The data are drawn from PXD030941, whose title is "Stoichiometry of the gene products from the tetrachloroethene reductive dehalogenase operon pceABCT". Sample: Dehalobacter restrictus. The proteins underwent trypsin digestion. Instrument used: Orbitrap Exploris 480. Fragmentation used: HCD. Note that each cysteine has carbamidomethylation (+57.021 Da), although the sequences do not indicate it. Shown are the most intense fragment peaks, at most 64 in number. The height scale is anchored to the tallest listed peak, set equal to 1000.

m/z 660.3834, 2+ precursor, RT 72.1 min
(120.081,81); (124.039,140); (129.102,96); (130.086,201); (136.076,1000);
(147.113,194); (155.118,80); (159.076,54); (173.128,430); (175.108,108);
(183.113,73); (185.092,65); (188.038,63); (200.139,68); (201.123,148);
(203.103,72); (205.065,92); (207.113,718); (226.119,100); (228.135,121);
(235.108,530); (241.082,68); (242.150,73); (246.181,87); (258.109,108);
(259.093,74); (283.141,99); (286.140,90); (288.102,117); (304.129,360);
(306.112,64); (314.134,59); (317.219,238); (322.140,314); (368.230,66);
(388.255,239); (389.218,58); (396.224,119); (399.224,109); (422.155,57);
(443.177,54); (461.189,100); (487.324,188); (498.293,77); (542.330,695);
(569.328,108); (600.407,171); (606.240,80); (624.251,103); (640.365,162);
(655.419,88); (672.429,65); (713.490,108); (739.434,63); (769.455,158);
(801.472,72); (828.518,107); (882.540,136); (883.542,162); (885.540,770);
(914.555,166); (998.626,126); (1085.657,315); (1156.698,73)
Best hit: YASIGDIIVAAVK
Chance of being right: 99%
Other possibilities: none
PTMs: none | Calculated monoisotopic mass: 1318.7497 Da | Error: +2.0 ppm | Backbone bonds with an ion: 12 of 12 | From protein: Large ribosomal subunit protein uL14 (rplN, A0A857DFR6) | Organism: Dehalobacter restrictus | Order not shown by the fragments: none
Interpreted peaks:
(120.081,81) <?>; (124.039,140) <?>; (129.102,96) <y1-H2O>; (130.086,201) <y1-NH3>; (136.076,1000) <immonium Y>;
(147.113,194) <y1>; (155.118,80) <?>; (159.076,54) <int. AS>; (173.128,430) <int. SI-CO>; (175.108,108) <?>;
(183.113,73) <int. SI-H2O>; (185.092,65) <?>; (188.038,63) <?>; (200.139,68) <?>; (201.123,148) <int. SI>;
(203.103,72) <?>; (205.065,92) <?>; (207.113,718) <a2>; (226.119,100) <?>; (228.135,121) <?>;
(235.108,530) <b2>; (241.082,68) <?>; (242.150,73) <int. VAA>; (246.181,87) <y2>; (258.109,108) <?>;
(259.093,74) <?>; (283.141,99) <?>; (286.140,90) <int. IGD>; (288.102,117) <?>; (304.129,360) <b3-H2O>;
(306.112,64) <?>; (314.134,59) <?>; (317.219,238) <y3>; (322.140,314) <b3>; (368.230,66) <?>;
(388.255,239) <y4>; (389.218,58) <?>; (396.224,119) <?>; (399.224,109) <int. IGDI>; (422.155,57) <?>;
(443.177,54) <?>; (461.189,100) <?>; (487.324,188) <y5>; (498.293,77) <?>; (542.330,695) <?>;
(569.328,108) <?>; (600.407,171) <y6>; (606.240,80) <?>; (624.251,103) <?>; (640.365,162) <?>;
(655.419,88) <?>; (672.429,65) <?>; (713.490,108) <y7>; (739.434,63) <?>; (769.455,158) <?>;
(801.472,72) <?>; (828.518,107) <y8>; (882.540,136) <?>; (883.542,162) <?>; (885.540,770) <y9>;
(914.555,166) <?>; (998.626,126) <y10>; (1085.657,315) <y11>; (1156.698,73) <y12>
Probable co-eluting peptide: TTEEYIQEVLNIPQGLK [z=3] - b2 203.103, b4 461.189, y5 542.330, b5 624.251, y6 655.419, y7 769.455, y8 882.540